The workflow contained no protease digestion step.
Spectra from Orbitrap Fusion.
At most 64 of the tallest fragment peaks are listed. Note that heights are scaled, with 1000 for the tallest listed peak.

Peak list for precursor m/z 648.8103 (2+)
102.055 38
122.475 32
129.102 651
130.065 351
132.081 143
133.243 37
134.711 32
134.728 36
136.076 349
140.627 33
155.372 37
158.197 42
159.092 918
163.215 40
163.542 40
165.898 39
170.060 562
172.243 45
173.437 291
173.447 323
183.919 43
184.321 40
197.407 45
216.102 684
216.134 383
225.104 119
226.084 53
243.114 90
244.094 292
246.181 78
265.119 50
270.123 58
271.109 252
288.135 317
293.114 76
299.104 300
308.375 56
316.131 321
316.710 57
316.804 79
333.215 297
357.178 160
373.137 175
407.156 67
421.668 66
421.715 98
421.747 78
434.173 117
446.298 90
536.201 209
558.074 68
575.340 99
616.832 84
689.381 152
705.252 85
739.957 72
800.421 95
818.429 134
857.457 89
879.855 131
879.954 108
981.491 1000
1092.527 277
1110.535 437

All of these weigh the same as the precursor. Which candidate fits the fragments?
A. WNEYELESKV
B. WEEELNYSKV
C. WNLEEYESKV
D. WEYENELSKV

Chosen: D (WEYENELSKV). Matched b and y ion counts: 4 for A, 5 for B, 3 for C and 9 for D.

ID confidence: 99%
Fragment ions: [(246.18, "y2 +KV"), (333.22, "y3 +S"), (446.30, "y4 +L"), (575.34, "y5 +E"), (689.38, "y6 +N"), (818.43, "y7 +E"), (981.49, "y8 +Y"), (1110.54, "y9 +E"), (316.13, "b2 +WE"), (800.42, "y7-H2O"), (1092.53, "y9-H2O"), (705.25, "b5-NH3"), (288.14, "a2"), (216.13, "int SK"), (226.08, "int EN-H2O"), (244.09, "int EN"), (265.12, "int EY-CO"), (293.11, "int EY"), (357.18, "int NEL"), (373.14, "int ENE"), (407.16, "int YEN"), (536.20, "int EYEN"), (102.06, "E immonium"), (136.08, "Y immonium"), (159.09, "W immonium")]